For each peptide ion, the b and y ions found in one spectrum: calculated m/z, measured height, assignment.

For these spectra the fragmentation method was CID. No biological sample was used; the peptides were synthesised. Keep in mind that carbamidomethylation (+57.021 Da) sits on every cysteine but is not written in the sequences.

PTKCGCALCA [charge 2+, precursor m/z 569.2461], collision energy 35
199.11 7 b2
250.09 61 y2
327.20 16 b3
352.65 1 b6^2
363.17 11 y3
388.16 2 b7^2
434.21 6 y4
444.71 7 b8^2
470.20 10 y8^2
487.23 15 b4
520.72 3 y9^2
524.72 41 b9^2
544.25 7 b5
594.24 3 y5
651.26 4 y6
704.29 21 b6
775.32 25 b7
811.29 16 y7
888.41 100 b8
939.38 38 y8
1040.43 15 y9
1048.44 1 b9

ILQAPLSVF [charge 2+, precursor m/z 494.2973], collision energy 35
166.09 42 y1
227.18 3 b2
265.15 12 y2
352.19 9 y3
355.23 17 b3
426.27 61 b4
465.27 6 y4
523.32 4 b5
562.32 78 y5
633.36 24 y6
636.41 19 b6
723.44 20 b7
761.42 1 y7
822.51 100 b8
874.50 1 y8

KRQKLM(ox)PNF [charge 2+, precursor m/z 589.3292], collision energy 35
280.13 4 y2
285.20 17 b2
327.72 3 b5^2
377.18 85 y3
383.20 3 y6^2
401.24 22 b6^2
413.26 5 b3
449.77 18 b7^2
506.79 98 b8^2
524.22 24 y4
525.28 36 y8^2
541.36 50 b4
637.30 9 y5
654.44 33 b5
765.40 1 y6
801.48 100 b6
893.45 7 y7
898.53 2 b7
1012.57 2 b8

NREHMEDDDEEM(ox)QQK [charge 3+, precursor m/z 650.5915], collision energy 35
269.13 12 b4^2
271.15 7 b2
275.17 7 y2
275.64 7 y4^2
334.65 14 b5^2
340.16 1 y5^2
399.17 49 b6^2
400.19 12 b3
403.23 4 y3
404.68 3 y6^2
456.69 47 b7^2
514.20 71 b8^2
519.71 3 y8^2
537.25 100 b4
550.27 33 y4
571.71 86 b9^2
577.22 2 y9^2
636.23 74 b10^2
641.74 47 y10^2
668.29 17 b5
679.31 40 y5
700.75 42 b11^2
707.26 18 y11^2
774.27 29 b12^2
797.34 11 b6
808.35 34 y6
838.30 26 b13^2
902.33 49 b14^2
912.36 6 b7
918.36 1 y14^2
923.38 34 y7
1027.39 5 b8
1038.40 22 y8
1142.42 6 b9
1153.43 35 y9
1271.46 2 b10
1282.47 10 y10
1400.50 1 b11
1413.51 1 y11
1547.54 1 b12

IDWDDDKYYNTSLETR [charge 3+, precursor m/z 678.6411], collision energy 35
203.11 1 y3^2
229.12 7 b2
259.65 1 y4^2
276.17 6 y2
353.69 1 y6^2
405.21 10 y3
410.71 2 y7^2
415.20 5 b3
444.69 1 b7^2
492.24 11 y8^2
518.29 14 y4
526.22 2 b8^2
530.22 5 b4
573.77 2 y9^2
605.33 28 y5
607.75 7 b9^2
645.25 6 b5
664.78 12 b10^2
695.34 9 y11^2
706.37 21 y6
715.30 11 b11^2
752.85 8 y12^2
758.82 3 b12^2
760.28 2 b6
810.36 32 y13^2
815.36 3 b13^2
820.42 10 y7
879.88 6 b14^2
888.37 3 b7
903.40 100 y14^2
930.40 3 b15^2
960.92 29 y15^2
983.48 7 y8
1051.44 5 b8
1146.54 2 y9
1214.50 3 b9
1274.64 1 y10
1328.54 2 b10
1389.66 1 y11
1429.59 1 b11

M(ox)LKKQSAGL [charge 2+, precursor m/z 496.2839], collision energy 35
189.12 32 y2
259.16 1 b4^2
260.16 11 y3
261.13 31 b2
302.18 1 y6^2
323.19 3 b5^2
347.19 19 y4
366.22 42 y7^2
366.71 42 b6^2
389.22 12 b3
402.23 67 b7^2
422.77 29 y8^2
430.74 50 b8^2
475.25 19 y5
517.32 14 b4
603.35 88 y6
645.38 22 b5
731.44 100 y7
732.41 55 b6
803.44 14 b7
844.53 10 y8
860.47 4 b8

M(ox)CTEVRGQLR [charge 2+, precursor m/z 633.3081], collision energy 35
288.20 4 y2
308.07 22 b2
315.20 9 y5^2
364.73 100 y6^2
397.17 7 b6^2
409.12 11 b3
416.26 3 y3
425.68 5 b7^2
429.25 13 y7^2
473.28 54 y4
479.78 12 y8^2
489.71 9 b8^2
538.16 50 b4
546.25 20 b9^2
559.79 46 y9^2
637.23 3 b5
728.45 45 y6
793.33 21 b6
850.35 5 b7
857.50 3 y7
958.54 3 y8
978.41 10 b8
1091.50 47 b9
1118.57 7 y9